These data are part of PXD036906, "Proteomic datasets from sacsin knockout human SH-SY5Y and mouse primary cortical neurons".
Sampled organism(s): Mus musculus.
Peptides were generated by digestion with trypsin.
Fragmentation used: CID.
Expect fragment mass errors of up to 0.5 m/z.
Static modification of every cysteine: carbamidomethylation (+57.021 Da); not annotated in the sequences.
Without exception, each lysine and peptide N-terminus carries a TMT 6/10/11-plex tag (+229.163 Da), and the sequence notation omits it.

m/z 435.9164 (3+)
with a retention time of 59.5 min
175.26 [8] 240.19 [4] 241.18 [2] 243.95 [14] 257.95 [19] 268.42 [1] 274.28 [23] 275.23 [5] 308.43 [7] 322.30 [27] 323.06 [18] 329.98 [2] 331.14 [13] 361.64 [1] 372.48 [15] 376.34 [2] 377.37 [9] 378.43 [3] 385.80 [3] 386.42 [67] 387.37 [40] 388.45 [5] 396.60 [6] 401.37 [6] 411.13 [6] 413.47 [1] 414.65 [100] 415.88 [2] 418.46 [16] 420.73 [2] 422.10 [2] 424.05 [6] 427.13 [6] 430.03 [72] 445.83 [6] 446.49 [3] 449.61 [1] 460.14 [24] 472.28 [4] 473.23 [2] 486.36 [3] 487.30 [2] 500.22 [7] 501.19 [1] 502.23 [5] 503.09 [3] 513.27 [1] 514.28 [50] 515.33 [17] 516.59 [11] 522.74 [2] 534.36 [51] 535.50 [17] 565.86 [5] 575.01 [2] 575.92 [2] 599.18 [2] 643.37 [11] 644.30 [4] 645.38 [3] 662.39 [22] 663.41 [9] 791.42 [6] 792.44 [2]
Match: FHEQFIVR at M+1 - very likely
Modified residues: only the fixed ones
Monoisotopic mass: 1303.7240 Da
Matched intensity: 58%
Cleavages seen: 7 of 7
Order not fixed by the main ion series: none
Matched peaks: 175.26 = y1+ | 274.28 = y2+ | 534.36 = y4+ | 662.39 = y5+ | 791.42 = y6+ | 377.37 = b1+ | 514.28 = b2+ | 257.95 = b2++ | 643.37 = b3+ | 322.30 = b3++ | 386.42 = b4++ | 460.14 = b5++ | 516.59 = b6++ | 565.86 = b7++ | 486.36 = a2+ | 430.03 = precursor-H2O+++ | 378.43 = b1+ M+1 | 515.33 = b2+ M+1 | 535.50 = y4+ M+1 | 644.30 = b3+ M+1 | 663.41 = y5+ M+1 | 792.44 = y6+ M+1